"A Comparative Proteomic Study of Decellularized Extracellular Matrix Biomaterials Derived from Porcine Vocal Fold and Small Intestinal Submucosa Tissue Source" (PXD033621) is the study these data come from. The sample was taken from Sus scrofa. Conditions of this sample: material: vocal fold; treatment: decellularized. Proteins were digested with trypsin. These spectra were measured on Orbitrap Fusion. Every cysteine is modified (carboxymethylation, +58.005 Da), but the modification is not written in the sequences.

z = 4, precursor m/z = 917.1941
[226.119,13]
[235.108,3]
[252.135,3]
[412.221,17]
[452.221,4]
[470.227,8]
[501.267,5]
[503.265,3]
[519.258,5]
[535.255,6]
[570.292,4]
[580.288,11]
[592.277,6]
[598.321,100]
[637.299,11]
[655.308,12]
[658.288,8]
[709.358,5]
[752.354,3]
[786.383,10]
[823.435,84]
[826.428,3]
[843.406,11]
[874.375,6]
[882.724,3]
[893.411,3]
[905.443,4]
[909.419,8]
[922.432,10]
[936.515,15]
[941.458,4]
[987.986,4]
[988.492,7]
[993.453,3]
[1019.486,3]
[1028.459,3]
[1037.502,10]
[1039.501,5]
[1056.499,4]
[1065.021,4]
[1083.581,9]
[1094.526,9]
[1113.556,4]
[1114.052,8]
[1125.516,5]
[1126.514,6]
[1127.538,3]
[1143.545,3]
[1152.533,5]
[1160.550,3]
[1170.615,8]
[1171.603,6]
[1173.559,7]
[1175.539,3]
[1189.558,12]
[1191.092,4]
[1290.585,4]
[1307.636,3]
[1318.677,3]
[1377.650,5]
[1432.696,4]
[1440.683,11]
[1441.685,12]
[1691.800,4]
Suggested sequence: TGDAGPVGPP[Oxidation]GPPGPP[Oxidation]GPPGPPSGGFDFSFLPQPPQEK
Certainty: very low
Could also be: TGDAGPVGPP[Oxidation]GPP[Oxidation]GPPGPPGPPSGGFDFSFLPQPPQEK (very low)
Measured neutral mass: 3664.747 Da
Marked peaks, taking the likeliest candidate: 226.119 (int. PQ) | 235.108 (int. FS) | 252.135 (int. GPP) | 412.221 (y7^2) | 501.267 (y4) | 519.258 (int. PP[Oxidation]GPPG) | 598.321 (y5) | 637.299 (b8-18) | 655.308 (b8) | 709.358 (y6-17) | 752.354 (b9) | 823.435 (y7) | 922.432 (b11) | 936.515 (y8) | 987.986 (y18^2) | 988.492 (y18^2 iso1) | 1019.486 (b12) | 1056.499 (y20-17^2) | 1065.021 (y20^2) | 1083.581 (y9) | 1113.556 (y21^2) | 1114.052 (y21^2 iso1) | 1170.615 (y10) | 1173.559 (b14) | 1189.558 (y23-18^2) | 1432.696 (y12) | 1440.683 (b17) | 1441.685 (b17 iso1) | 1691.800 (b20)